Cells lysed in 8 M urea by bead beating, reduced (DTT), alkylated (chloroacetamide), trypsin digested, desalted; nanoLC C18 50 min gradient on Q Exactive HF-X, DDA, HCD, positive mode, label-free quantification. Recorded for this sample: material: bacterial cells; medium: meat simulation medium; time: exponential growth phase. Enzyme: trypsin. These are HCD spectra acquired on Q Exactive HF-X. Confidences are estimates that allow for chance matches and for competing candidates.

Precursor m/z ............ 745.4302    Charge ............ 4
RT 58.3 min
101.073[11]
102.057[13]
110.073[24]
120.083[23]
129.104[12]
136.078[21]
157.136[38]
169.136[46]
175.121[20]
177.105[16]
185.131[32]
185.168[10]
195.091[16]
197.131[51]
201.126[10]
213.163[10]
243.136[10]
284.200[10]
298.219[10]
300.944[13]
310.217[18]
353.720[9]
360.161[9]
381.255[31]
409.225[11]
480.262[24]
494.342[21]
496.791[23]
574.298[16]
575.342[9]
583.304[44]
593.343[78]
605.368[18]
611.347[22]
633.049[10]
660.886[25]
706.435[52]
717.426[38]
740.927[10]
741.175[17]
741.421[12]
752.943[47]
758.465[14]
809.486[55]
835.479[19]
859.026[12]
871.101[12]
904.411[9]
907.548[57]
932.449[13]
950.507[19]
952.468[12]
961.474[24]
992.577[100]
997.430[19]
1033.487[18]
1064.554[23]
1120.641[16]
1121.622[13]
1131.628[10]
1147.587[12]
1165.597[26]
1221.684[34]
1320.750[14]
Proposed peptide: HGTIALIEDNTPVIALVTQPHTQLQIR - 99%
Modified residues: none
Chemical formula: C132H220N38O40
Calculated monoisotopic mass: 2977.6349 Da
Precursor mass error: +19.0 ppm
Cleavages seen: 19 of 26
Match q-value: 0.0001
Protein: Glutamine--fructose-6-phosphate aminotransferase [isomerizing] (glmS, A0A1D2L2N9)
Residues: 501-527
Protein's organism: Brochothrix thermosphacta
Precursor neutral mass: 2977.692 Da
Order not shown by the fragments: H1-G2, T3-I4, P20-H21, T22-I26
Assigned peaks:
| m/z | ion |
|---|---|
| 101.073 | imm(Q) |
| 102.057 | imm(E) |
| 110.073 | imm(H) |
| 157.136 | internal IA-28 |
| 169.136 | internal PV-28 |
| 175.121 | y1 |
| 185.131 | internal IA |
| 185.168 | internal VI-28 |
| 195.091 | b2 |
| 197.131 | internal PV |
| 201.126 | internal VT |
| 213.163 | internal VI |
| 243.136 | internal IE |
| 284.200 | internal VIA |
| 298.219 | internal IAL |
| 310.217 | internal PVI |
| 353.720 | b7^2+ |
| 381.255 | internal PVIA |
| 409.225 | b4 |
| 480.262 | b5 |
| 494.342 | internal PVIAL |
| 496.791 | y8^2+ |
| 574.298 | b11-18^2+ |
| 575.342 | b6-18 |
| 583.304 | b11^2+ |
| 593.343 | b6 |
| 605.368 | y16^3+ |
| 611.347 | y10^2+ |
| 660.886 | y11^2+ |
| 706.435 | b7 |
| 717.426 | y12^2+ |
| 740.927 | parent-18^4+ |
| 741.175 | parent-17^4+ |
| 741.421 | parent-17^4+ iso1 |
| 752.943 | y13^2+ |
| 758.465 | y6 |
| 809.486 | y14^2+ |
| 835.479 | b8 |
| 859.026 | y15^2+ |
| 907.548 | y16^2+ |
| 950.507 | b9 |
| 992.577 | y8 |
| 1064.554 | b10 |
| 1120.641 | y9 |
| 1147.587 | b11-18 |
| 1165.597 | b11 |
| 1221.684 | y10 |
| 1320.750 | y11 |